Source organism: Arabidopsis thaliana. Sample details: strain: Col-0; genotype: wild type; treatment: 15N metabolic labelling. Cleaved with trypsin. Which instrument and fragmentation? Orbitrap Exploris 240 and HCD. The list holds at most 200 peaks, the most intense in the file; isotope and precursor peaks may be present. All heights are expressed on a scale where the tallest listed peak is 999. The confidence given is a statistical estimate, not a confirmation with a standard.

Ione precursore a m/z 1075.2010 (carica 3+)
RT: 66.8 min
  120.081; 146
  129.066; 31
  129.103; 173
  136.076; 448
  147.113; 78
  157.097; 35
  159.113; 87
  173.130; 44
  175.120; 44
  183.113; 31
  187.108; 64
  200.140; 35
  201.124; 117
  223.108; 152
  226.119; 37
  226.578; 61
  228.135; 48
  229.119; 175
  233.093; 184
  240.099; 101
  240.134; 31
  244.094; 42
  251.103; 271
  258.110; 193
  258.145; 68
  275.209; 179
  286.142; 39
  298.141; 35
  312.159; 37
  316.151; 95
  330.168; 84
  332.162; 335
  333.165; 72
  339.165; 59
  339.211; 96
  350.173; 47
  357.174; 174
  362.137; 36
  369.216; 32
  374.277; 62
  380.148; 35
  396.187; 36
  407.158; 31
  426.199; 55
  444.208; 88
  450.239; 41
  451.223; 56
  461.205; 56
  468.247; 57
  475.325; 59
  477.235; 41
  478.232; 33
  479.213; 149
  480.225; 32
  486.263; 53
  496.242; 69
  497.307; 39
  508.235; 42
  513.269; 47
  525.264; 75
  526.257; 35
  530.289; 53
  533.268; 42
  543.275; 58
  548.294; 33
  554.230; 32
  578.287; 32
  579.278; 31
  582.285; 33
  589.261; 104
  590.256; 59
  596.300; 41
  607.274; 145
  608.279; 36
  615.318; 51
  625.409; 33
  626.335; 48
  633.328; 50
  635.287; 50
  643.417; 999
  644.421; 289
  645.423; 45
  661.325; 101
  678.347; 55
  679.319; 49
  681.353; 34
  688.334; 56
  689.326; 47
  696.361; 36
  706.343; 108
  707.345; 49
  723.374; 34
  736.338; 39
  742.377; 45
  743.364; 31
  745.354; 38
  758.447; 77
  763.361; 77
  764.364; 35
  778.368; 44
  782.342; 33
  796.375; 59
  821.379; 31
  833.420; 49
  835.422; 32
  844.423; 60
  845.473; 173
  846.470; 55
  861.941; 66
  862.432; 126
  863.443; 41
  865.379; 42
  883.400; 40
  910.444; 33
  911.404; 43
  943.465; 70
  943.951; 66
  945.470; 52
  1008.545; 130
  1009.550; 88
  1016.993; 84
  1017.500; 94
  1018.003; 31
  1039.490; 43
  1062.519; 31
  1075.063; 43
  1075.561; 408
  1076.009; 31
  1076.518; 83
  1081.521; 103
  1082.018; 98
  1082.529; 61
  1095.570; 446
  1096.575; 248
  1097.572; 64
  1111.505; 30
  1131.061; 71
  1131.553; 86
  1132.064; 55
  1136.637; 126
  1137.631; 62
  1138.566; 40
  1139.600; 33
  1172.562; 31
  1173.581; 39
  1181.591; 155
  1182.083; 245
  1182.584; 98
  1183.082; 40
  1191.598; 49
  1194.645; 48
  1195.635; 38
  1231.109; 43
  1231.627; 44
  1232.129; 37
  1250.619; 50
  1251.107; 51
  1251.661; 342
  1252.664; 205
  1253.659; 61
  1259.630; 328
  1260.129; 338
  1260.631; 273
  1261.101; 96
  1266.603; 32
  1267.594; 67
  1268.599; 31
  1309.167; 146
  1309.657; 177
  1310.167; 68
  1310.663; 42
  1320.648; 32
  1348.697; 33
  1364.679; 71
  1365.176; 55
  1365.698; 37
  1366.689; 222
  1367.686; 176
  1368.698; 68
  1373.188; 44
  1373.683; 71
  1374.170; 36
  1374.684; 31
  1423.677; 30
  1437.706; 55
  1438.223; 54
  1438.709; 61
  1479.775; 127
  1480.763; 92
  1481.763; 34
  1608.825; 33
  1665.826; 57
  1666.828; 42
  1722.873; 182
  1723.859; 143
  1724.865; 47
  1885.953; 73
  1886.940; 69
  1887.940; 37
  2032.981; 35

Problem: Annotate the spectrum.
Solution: {"147.113": "y1", "275.209": "y2", "374.277": "y3", "475.325": "y4", "643.417": "y6", "758.447": "y7", "845.473": "y8", "1008.545": "y9", "1095.570": "y10", "548.294": "y10^2", "1194.645": "y11", "1251.661": "y12", "626.335": "y12^2", "1366.689": "y13", "1479.775": "y14", "1608.825": "y15", "1665.826": "y16", "833.420": "y16^2", "1722.873": "y17", "861.941": "y17^2", "943.465": "y18^2", "2032.981": "y19", "1016.993": "y19^2", "1081.521": "y20^2", "1131.061": "y21^2", "1181.591": "y22^2", "1231.109": "y23^2", "1259.630": "y24^2", "1309.167": "y25^2", "1373.188": "y26^2", "1437.706": "y27^2", "251.103": "b2", "350.173": "b3", "479.213": "b4", "607.274": "b5", "706.343": "b6", "763.361": "b7", "862.432": "b8", "1191.598": "b11", "129.103": "y1-H2O", "625.409": "y6-H2O", "1348.697": "y13-H2O", "1172.562": "y22-H2O^2", "1250.619": "y24-H2O^2", "1364.679": "y26-NH3^2", "233.093": "b2-H2O", "332.162": "b3-H2O", "461.205": "b4-H2O", "589.261": "b5-H2O", "590.256": "b5-NH3", "688.334": "b6-H2O", "689.326": "b6-NH3", "745.354": "b7-H2O", "844.423": "b8-H2O", "945.470": "b9-H2O", "1173.581": "b11-H2O", "1320.648": "b12-H2O", "223.108": "a2", "451.223": "a4", "579.278": "a5", "678.347": "a6", "157.097": "VG internal", "159.113": "SV-CO internal", "173.130": "VT-CO internal", "183.113": "VT-H2O internal", "187.108": "SV internal", "200.140": "QV-CO internal", "201.124": "VT internal", "228.135": "QV internal", "229.119": "VE internal", "240.099": "EQ-H2O internal", "240.134": "GVT-H2O internal", "244.094": "GGE internal", "258.110": "EQ internal", "258.145": "GVT internal", "286.142": "LN[Deamidated]G internal", "298.141": "SVE-H2O internal", "312.159": "TVE-H2O internal", "316.151": "SVE internal", "330.168": "TVE internal", "369.216": "PATV internal", "407.158": "YGGE internal", "444.208": "SVEQ internal", "477.235": "TVEF internal", "497.307": "PATVK internal", "120.081": "immonium F", "136.076": "immonium Y", "333.165": "b3-H2O iso1", "608.279": "b5 iso1", "644.421": "y6 iso1", "645.423": "y6 iso2", "707.345": "b6 iso1", "764.364": "b7 iso1", "846.470": "y8 iso1", "863.443": "b8 iso1", "1009.550": "y9 iso1", "1017.500": "y19^2 iso1", "1018.003": "y19^2 iso2", "1082.018": "y20^2 iso1", "1082.529": "y20^2 iso2", "1096.575": "y10 iso1", "1097.572": "y10 iso2", "1131.553": "y21^2 iso1", "1132.064": "y21^2 iso2", "1182.083": "y22^2 iso1", "1182.584": "y22^2 iso2", "1183.082": "y22^2 iso3", "1252.664": "y12 iso1", "1253.659": "y12 iso2", "1260.129": "y24^2 iso1", "1260.631": "y24^2 iso2", "1309.657": "y25^2 iso1", "1310.167": "y25^2 iso2", "1310.663": "y25^2 iso3", "1365.176": "y26-NH3^2 iso1", "1367.686": "y13 iso1", "1368.698": "y13 iso2", "1373.683": "y26^2 iso1", "1666.828": "y16 iso1"}

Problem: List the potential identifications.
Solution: YSVEQVGVTVEFYGGELN[Deamidated]GVSYSDPATVKK
How sure: 99%

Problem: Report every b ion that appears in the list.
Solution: b2, b3, b4, b5, b6, b7, b8 and b11.